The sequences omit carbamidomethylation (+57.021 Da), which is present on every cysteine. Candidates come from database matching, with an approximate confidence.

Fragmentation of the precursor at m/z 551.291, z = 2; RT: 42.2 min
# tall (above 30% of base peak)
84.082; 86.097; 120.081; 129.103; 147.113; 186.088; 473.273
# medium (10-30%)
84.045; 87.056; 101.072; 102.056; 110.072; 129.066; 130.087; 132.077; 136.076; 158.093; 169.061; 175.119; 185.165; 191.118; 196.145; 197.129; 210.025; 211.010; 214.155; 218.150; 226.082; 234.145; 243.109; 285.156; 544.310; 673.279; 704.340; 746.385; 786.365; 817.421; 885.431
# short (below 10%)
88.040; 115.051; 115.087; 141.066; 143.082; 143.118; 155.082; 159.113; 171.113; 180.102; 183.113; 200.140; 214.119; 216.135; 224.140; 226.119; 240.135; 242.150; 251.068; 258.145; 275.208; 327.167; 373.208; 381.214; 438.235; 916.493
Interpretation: GQVICAPGATK, probability 98%
Modified residues: only the fixed ones
Calculated mass: 1100.5648 Da
Backbone bonds with an ion: 6 of 10
Observed mass: 1100.567 Da
Fragment assignments: 84.045 is imm(Q-NH3), 84.082 is imm(K-NH3), 86.097 is imm(L/I), 101.072 is imm(Q), 129.103 is y1-H2O, 130.087 is y1-NH3, 147.113 is y1, 158.093 is a2, 169.061 is b2-NH3, 186.088 is b2, 226.119 is int(APG), 285.156 is b3, 327.167 is int(PGAT), 381.214 is b4-NH3, 473.273 is y5, 544.310 is y6, 704.340 is y7, 817.421 is y8, 916.493 is y9

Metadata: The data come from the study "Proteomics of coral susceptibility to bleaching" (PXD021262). Sample conditions: organism: Montipora capitata; material: coral tissue and skeletal matrix. Proteins were digested with trypsin. Instrument: Q Exactive (fragmentation by HCD).